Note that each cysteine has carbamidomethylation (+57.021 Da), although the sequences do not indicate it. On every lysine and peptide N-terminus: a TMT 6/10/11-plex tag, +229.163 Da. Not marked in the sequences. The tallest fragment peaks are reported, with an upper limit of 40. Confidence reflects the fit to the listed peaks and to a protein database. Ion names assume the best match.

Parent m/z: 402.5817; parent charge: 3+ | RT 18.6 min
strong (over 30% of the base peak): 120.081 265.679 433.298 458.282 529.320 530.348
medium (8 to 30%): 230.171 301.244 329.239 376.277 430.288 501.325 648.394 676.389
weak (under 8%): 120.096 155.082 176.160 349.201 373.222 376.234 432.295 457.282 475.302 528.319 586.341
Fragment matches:
m/z 376.277: y1 +K
m/z 433.298: y2 +G
m/z 530.348: y3 +P
m/z 265.679: y3++
m/z 329.239: b1 +V
m/z 458.282: b2 +E
m/z 529.320: b3 +A
m/z 676.389: b4 +F
m/z 301.244: a1
m/z 430.288: a2
m/z 501.325: a3
m/z 648.394: a4
m/z 155.082: int. PG
m/z 120.081: immonium F
m/z 230.171: whole tag
Best hit: VEAFPGK
How sure: 95%
Mods: only the fixed ones; Calculated mass: 1204.7222 Da; Mass error: +0.9 ppm; Share of listed intensity explained: 97%

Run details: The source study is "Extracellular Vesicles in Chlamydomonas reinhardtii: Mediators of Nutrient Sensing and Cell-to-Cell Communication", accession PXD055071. Sample: Chlamydomonas reinhardtii. Sample conditions: material: extracellular vesicles from culture medium. The proteins had been digested by trypsin. Peptides were fragmented with HCD and the spectra were recorded on Orbitrap Fusion.